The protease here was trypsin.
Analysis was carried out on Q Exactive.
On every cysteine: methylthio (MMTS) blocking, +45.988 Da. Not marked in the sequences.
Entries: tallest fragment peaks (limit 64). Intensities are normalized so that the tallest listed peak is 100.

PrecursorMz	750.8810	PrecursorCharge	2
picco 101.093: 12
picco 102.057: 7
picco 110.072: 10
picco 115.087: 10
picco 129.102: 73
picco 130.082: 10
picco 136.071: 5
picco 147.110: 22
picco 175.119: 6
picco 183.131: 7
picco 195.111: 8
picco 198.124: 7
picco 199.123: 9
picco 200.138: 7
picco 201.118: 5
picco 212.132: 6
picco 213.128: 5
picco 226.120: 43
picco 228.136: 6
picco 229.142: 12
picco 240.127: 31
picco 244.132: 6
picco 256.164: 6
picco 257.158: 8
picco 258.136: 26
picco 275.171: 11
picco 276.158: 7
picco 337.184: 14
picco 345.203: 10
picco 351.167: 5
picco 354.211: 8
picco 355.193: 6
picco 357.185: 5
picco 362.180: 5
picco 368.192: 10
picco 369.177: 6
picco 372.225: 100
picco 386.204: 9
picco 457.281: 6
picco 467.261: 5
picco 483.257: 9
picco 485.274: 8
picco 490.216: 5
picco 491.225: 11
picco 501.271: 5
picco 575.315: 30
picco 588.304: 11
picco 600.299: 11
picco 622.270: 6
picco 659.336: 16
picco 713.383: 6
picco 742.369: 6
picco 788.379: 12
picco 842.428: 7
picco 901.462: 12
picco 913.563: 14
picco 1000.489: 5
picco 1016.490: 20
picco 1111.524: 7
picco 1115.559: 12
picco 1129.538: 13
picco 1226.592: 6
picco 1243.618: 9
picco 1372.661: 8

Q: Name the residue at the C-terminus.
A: K, lysine.

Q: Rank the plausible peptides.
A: KEQVDLEASEPQK (confidence 99%)

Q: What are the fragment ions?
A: 129.102 (y1-H2O+), 198.124 (internal-PQ-CO), 200.138 (internal-QV-CO), 226.120 (internal-PQ), 228.136 (internal-QV), 275.171 (y2+), 368.192 (b3-H2O+), 369.177 (b3-NH3+), 372.225 (y3+), 386.204 (b3+), 467.261 (b4-H2O+), 483.257 (y4-H2O+), 485.274 (b4+), 501.271 (y4+), 588.304 (y5+), 600.299 (b5+), 659.336 (y6+), 713.383 (b6+), 742.369 (p-NH3++), 788.379 (y7+), 842.428 (b7+), 901.462 (y8+), 1000.489 (b9+), 1016.490 (y9+), 1111.524 (b10-H2O+), 1115.559 (y10+), 1129.538 (b10+), 1226.592 (b11+), 1243.618 (y11+), 1372.661 (y12+)

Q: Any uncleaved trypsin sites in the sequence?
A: Missed sites: 1, after K1.

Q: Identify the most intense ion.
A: Ion: y3+. m/z: 372.225. Corresponds to the last 3 residues (PQK), charge 1+.

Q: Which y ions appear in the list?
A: y2, y3, y4, y5, y6, y7, y8, y9, y10, y11 and y12.

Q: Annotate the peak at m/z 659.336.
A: The m/z 659.336 peak is y6+, meaning the last 6 residues (ASEPQK), charge 1+.